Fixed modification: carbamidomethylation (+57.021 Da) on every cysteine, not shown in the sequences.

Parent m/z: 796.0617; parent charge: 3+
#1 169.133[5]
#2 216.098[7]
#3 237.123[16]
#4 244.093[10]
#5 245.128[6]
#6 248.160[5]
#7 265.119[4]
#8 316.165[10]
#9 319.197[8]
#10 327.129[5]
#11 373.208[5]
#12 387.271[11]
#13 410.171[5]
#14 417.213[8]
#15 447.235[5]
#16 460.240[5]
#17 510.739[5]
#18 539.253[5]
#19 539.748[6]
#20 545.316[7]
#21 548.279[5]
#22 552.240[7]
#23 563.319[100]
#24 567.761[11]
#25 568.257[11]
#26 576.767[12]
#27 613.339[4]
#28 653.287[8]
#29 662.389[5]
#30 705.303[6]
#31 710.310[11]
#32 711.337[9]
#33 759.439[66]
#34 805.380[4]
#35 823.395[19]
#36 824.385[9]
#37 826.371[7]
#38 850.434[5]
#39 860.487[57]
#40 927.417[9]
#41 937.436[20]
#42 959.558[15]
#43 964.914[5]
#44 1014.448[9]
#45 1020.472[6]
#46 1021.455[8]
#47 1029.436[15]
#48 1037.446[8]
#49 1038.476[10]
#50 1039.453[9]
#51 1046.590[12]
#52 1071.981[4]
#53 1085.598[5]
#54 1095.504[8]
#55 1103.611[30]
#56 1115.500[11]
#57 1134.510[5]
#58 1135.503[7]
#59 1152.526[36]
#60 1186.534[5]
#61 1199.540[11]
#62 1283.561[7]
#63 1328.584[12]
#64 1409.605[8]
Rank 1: IGEHDTGLNTGGMGSVTPVPFATK
Assignment confidence: firm
Alternative assignments: none found
Molecular formula: C103H164N28O35S | Calculated mass: 2385.1635 Da | Precursor mass error: -0.1 ppm | Intensity explained: 72% | Cleavages seen: 17 of 23 | From protein: Phosphoribosylamine--glycine ligase (purD, D8DT95) | Location: 221-244 | Protein's organism: Segatella baroniae | Neutral mass: 2385.163 Da
Interpreted peaks: {"y(2)": 248.160, "y(3)": 319.197, "y(5)": 563.319, "y(6)": 662.389, "y(7)": 759.439, "y(8)": 860.487, "y(9)": 959.558, "y(10)": 1046.590, "y(11)": 1103.611, "b(5)": 552.240, "b(6)": 653.287, "b(7)": 710.310, "b(8)": 823.395, "b(9)": 937.436, "b(10)": 1038.476, "b(11)": 1095.504, "b(12)": 1152.526, "b(12) 2+": 576.767, "b(13)": 1283.561, "y(11)-H2O": 1085.598, "b(8)-H2O": 805.380, "b(10)-H2O": 1020.472, "b(10)-NH3": 1021.455, "b(10)-H2O 2+": 510.739, "b(11)-H2O 2+": 539.253, "b(11)-NH3 2+": 539.748, "b(12)-H2O": 1134.510, "b(12)-NH3": 1135.503, "b(12)-H2O 2+": 567.761, "b(12)-NH3 2+": 568.257, "b(15)-H2O": 1409.605, "b(15)-H2O 2+": 705.303, "internal NT": 216.098, "internal PF": 245.128, "internal PFA": 316.165, "internal PFAT": 417.213}

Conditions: The sample comes from Segatella baroniae B14. Prevotella bryantii B14 was grown anaerobically with or without monensin (ethanol vehicle control) and sampled over 72 h for label-free proteomics. The design compares monensin-treated and control cultures across time points, with triplicate cultures. Protein extraction, SDS-PAGE, in-gel tryptic digest, STAGE tips; nano-LC (C18, 110 min gradient) on Q Exactive HF-X, label-free quantification with MaxQuant. The sample: strain: B14; material: cells; medium: M2-B. Digestion protease: trypsin. Peptide fragmentation: HCD.